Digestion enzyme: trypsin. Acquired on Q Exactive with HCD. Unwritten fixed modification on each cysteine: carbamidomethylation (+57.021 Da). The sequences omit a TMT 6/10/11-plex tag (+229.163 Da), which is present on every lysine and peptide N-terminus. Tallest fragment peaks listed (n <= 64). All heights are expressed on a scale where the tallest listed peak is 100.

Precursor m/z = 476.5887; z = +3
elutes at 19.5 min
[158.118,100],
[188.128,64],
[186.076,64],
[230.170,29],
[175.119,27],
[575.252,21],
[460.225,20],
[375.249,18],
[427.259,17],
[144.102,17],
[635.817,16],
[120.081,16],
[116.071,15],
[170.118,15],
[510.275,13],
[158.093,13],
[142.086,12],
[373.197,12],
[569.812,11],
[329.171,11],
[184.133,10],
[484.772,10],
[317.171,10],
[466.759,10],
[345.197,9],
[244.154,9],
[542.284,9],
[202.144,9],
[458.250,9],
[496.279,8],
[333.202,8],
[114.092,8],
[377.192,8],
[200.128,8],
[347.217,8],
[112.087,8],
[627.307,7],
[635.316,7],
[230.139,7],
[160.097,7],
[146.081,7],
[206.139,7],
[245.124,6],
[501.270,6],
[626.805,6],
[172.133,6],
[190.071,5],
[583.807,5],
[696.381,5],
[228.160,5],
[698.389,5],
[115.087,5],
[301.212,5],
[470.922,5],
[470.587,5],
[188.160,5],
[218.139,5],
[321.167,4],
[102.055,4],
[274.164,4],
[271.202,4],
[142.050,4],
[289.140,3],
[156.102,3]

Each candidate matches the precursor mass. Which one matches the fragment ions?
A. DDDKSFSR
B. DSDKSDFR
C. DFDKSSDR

A, that is, DDDKSFSR. Matched b and y ions per candidate: 10 for A, 4 for B and 4 for C.

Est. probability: 0.99
Ion assignments: y1 = 175.119, y5^2 = 427.259, y6^2 = 484.772, y7^2 = 542.284, b1 = 345.197, b2 = 460.225, b3 = 575.252, b4^2 = 466.759, b5^2 = 510.275, b6^2 = 583.807, y1-NH3 = 158.093, y2-NH3 = 245.124, b4-NH3^2 = 458.250, b5-H2O^2 = 501.270, prec-H2O^3 = 470.587, Imm-R-NH3 = 112.087, Imm-F = 120.081, whole tag = 230.170, prec-H2O^3 13C = 470.922